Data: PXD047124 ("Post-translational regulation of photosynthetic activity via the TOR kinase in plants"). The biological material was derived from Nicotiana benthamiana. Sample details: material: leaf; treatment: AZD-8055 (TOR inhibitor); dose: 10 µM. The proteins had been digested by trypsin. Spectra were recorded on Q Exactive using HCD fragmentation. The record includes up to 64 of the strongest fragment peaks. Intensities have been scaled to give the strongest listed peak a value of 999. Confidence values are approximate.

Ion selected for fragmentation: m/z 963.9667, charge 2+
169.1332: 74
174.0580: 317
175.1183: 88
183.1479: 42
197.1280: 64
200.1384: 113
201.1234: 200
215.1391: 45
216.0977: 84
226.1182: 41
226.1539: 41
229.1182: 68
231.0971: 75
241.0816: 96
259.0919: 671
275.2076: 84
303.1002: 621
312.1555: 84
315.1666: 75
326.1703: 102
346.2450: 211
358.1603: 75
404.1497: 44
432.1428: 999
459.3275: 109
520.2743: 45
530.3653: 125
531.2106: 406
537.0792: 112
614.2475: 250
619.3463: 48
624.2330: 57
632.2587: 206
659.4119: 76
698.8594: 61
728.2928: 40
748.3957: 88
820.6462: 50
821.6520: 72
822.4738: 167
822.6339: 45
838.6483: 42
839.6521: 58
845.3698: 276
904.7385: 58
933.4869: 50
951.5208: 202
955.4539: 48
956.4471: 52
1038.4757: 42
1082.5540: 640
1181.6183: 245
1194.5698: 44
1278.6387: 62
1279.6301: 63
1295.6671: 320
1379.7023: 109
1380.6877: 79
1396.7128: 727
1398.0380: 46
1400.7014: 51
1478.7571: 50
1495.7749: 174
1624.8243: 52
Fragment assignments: y2 +KK = 275.21, y3 +A = 346.25, y4 +I = 459.33, y5 +A = 530.37, y6 +E = 659.41, y7 +Y = 822.47, y8 +E = 951.52, y9 +M = 1082.55, y10 +V = 1181.62, y11 +N = 1295.67, y12 +T = 1396.71, y12++ = 698.86, y13 +V = 1495.77, y13++ = 748.40, y14 +E = 1624.82, b1 +(+42.01)-M = 174.06, b2 +E = 303.10, b3 +E = 432.14, b4 +V = 531.21, b5 +T = 632.26, b7 +NV = 845.37, y11-NH3 = 1278.64, y13-NH3 = 1478.76, b5-H2O = 614.25, b6-H2O = 728.29, a3 = 404.15, parent-NH3++ = 955.45, int. AK = 200.14, int. VT = 201.12, int. TN = 216.10, int. EV = 229.12, int. EE-CO = 231.10, int. EE-H2O = 241.08, int. EE = 259.09, int. VTN = 315.17, int. EEV = 358.16
Peptide: (+42.01)-MEEVTNVMEYEAIAKK (0.99)
Mods: acetylation on the N-terminus; Chemical formula: C83H135N19O29S2; Calculated monoisotopic mass: 1925.9115 Da; Precursor error: +3.8 ppm; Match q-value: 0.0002; Order not fixed by the main ion series: none